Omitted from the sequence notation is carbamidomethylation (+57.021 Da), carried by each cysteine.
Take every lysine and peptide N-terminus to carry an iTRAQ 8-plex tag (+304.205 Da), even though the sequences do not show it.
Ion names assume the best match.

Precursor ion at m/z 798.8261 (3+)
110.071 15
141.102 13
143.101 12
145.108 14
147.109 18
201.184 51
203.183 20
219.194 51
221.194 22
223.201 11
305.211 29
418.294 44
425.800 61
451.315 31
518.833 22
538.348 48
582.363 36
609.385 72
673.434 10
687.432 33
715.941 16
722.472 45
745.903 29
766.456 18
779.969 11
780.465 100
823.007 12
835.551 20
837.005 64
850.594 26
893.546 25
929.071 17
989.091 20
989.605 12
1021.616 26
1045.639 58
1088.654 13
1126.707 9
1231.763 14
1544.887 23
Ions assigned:
mz,ion
451.315,y1 +K
538.348,y2 +S
609.385,y3 +A
722.472,y4 +L
835.551,y5 +L
1021.616,y7 +GQ[+0.9840]
1544.887,y12
989.091,y13^2 +K
418.294,b1 +I
850.594,b2 +K
425.800,b2^2
582.363,b5^2 +PES
687.432,b7^2 +PL
715.941,b8^2 +G
780.465,b9^2 +Q[+0.9840]
837.005,b10^2 +L
893.546,b11^2 +L
929.071,b12^2 +A
305.211,cleaved tag
ID: IKPESPLGQ[+0.9840]LLASK, firm
Calculated monoisotopic mass: 2393.4662 Da | Mass error: -4.0 ppm | Bond coverage: 10 of 13 | Neutral mass: 2393.456 Da

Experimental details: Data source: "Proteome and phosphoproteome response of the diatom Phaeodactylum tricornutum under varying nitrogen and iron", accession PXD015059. The sample was sourced from Phaeodactylum tricornutum. Sample details: material: cells. Digestion protease: trypsin. The instrument was LTQ Orbitrap Velos.